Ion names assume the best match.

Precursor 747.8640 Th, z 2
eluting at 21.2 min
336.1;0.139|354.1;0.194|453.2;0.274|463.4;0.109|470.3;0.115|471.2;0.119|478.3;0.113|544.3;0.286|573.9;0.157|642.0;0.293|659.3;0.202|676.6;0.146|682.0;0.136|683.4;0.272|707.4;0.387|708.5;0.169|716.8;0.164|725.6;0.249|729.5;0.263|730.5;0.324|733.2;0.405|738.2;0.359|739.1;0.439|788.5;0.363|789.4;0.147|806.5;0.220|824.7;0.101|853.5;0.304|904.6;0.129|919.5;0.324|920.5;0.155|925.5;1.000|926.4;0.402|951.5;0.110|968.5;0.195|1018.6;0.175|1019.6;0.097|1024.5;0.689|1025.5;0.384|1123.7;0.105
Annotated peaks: {"470.3": "y4", "683.4": "y6 +NV", "853.5": "y8 +GI", "968.5": "y9 +D", "642.0": "y12++ +SNI", "453.2": "y4-NH3", "951.5": "y9-NH3", "739.1": "prec-H2O++"}
Sequence: PDSNIDGINVHSAR (fairly confident, 85%) or none of these (doubtful, 15%)
Elemental formula: C61H99N21O23
Error: -5.9 ppm
Intensity explained: 20%
Cleavages seen: 5 of 13
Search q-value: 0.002
Order not shown by the fragments: P1-D2, S3-I5, G7-I8, N9-V10, H11-R14

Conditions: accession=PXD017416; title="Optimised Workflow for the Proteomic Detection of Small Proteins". Organism: Bacillus subtilis subsp. subtilis str. 168. Conditions of this sample: strain: 168 trp+; material: cells (intracellular proteins); extract: Arg-C digest; method: LTQ Orbitrap Elite, CID. The peptide ions were fragmented by CID. Low-resolution MS/MS; allow 0.5 m/z on fragment masses.